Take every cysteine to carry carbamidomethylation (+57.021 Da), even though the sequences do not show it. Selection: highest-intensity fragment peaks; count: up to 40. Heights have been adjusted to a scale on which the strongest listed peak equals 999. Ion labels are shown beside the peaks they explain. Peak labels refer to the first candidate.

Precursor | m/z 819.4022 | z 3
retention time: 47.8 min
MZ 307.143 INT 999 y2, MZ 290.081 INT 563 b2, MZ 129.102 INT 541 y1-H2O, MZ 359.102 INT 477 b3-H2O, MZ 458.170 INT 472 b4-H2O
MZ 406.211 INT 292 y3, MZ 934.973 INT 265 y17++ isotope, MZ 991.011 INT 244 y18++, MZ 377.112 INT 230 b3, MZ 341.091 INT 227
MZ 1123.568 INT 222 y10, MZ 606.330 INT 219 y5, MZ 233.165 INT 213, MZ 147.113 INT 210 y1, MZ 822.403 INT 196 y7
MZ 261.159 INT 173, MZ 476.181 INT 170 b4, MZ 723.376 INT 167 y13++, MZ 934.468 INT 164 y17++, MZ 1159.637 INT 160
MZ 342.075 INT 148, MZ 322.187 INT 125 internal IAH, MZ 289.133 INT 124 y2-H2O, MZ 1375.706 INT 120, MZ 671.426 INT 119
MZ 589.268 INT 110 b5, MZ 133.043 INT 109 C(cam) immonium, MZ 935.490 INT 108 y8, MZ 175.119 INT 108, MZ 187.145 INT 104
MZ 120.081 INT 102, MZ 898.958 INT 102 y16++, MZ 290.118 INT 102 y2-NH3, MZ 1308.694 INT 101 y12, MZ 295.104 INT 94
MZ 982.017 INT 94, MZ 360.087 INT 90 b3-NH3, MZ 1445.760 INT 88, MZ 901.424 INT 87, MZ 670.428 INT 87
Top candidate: [Carbamyl]-N[Deamidated]MSVIAHVDHGKSTLTDSLVCK, 99%
Elemental formula: C102H170N30O36S2
Theoretical neutral mass: 2455.1835 Da
Error: +0.5 ppm
Neutral mass: 2455.185 Da

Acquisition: The sample under study is from Homo sapiens. Sample details: clinical group: histologically normal; time: fetal; material: ovary; extract: basic reversed-phase peptide fractionation; method: basic reversed-phase fractionation, LTQ Orbitrap Elite; fraction: 19. The protease used was trypsin. The technique used to fragment the peptides was HCD.